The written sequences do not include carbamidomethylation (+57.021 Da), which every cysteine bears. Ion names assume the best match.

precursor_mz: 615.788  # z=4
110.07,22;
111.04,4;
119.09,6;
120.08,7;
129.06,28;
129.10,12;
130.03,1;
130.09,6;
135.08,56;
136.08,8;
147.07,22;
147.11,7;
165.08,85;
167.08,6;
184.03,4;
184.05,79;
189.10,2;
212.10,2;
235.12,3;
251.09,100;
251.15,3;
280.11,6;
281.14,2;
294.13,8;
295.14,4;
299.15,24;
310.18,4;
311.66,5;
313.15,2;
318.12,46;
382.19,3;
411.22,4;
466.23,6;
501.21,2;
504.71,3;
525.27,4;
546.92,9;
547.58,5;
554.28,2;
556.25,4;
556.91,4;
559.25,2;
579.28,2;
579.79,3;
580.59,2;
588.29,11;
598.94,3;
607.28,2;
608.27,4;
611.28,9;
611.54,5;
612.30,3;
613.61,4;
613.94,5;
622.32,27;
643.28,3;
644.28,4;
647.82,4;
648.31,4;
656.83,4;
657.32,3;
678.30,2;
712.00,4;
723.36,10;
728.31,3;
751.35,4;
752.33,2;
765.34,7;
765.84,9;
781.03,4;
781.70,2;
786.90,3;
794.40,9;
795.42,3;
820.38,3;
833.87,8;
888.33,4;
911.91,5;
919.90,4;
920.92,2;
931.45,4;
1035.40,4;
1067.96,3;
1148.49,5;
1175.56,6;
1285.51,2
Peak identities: nothing assigned
Best hit: unidentified

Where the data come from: Source species: Homo sapiens. Sample conditions: strain: RPMI8226; material: myeloma cell line immunoprecipitate; genotype: transfected with HA-EZH2 plasmid; treatment: anti-HA immunoprecipitation (bait HA-EZH2); extract: anti-HA immunoprecipitate, SDS-PAGE gel band, trypsin digest. Proteins were digested with trypsin. The peptide ions were fragmented by HCD; the mass spectrometer was LTQ Orbitrap.